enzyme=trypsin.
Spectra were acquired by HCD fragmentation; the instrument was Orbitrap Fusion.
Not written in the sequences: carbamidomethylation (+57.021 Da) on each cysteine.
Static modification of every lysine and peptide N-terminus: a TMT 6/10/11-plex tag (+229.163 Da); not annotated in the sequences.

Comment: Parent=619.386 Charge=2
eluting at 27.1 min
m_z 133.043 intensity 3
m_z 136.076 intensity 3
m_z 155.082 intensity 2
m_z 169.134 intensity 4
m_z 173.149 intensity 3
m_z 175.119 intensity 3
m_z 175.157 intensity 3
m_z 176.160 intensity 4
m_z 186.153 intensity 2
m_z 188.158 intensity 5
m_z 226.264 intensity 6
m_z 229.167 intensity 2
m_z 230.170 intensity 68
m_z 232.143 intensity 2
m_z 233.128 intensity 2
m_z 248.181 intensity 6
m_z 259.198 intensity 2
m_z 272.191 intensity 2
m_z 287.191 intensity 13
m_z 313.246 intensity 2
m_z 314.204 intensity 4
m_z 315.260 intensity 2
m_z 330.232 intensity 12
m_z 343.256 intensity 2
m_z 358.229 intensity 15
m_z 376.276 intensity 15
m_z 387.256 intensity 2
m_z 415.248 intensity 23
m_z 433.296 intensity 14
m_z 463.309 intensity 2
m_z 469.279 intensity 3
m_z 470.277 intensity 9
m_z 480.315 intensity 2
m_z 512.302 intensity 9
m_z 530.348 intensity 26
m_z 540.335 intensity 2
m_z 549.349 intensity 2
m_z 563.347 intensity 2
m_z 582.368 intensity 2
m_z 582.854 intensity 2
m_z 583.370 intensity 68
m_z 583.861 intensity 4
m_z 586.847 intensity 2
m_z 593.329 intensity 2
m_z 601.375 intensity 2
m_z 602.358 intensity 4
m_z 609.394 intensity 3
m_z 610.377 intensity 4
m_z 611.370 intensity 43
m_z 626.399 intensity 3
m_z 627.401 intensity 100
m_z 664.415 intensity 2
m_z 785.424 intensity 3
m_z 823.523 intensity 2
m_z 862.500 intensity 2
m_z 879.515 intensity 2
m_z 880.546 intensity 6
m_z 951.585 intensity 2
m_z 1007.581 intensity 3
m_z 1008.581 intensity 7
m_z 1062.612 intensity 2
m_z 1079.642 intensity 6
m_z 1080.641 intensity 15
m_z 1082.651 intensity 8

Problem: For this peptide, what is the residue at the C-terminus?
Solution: Lysine, symbol K.

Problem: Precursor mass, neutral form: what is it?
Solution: The neutral mass is 1236.757 Da, from (m/z − 1.00728) × 2.

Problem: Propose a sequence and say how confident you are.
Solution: GAGPVPPGK - firm, 99%

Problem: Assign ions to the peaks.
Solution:
| m/z | ion |
|---|---|
| 376.28 | y(1) +K |
| 433.30 | y(2) +G |
| 530.35 | y(3) +P |
| 627.40 | y(4) +P |
| 314.20 | y(4) 2+ |
| 823.52 | y(6) +PV |
| 880.55 | y(7) +G |
| 951.59 | y(8) +A |
| 287.19 | b(1) +G |
| 358.23 | b(2) +A |
| 415.25 | b(3) +G |
| 512.30 | b(4) +P |
| 611.37 | b(5) +V |
| 862.50 | b(8) +PPG |
| 609.39 | y(4)-H2O |
| 259.20 | a(1) |
| 330.23 | a(2) |
| 387.26 | a(3) |
| 610.38 | precursor-H2O 2+ |
| 155.08 | GP internal |
| 230.17 | cleaved tag |

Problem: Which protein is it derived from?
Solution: Treacle protein (TCOF1, Q13428), residues 520 to 528.

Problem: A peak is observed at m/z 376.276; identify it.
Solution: The peak at m/z 376.276 comes from y(1), that is, the last residue (K), charge 1+.

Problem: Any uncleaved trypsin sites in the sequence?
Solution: No site was missed.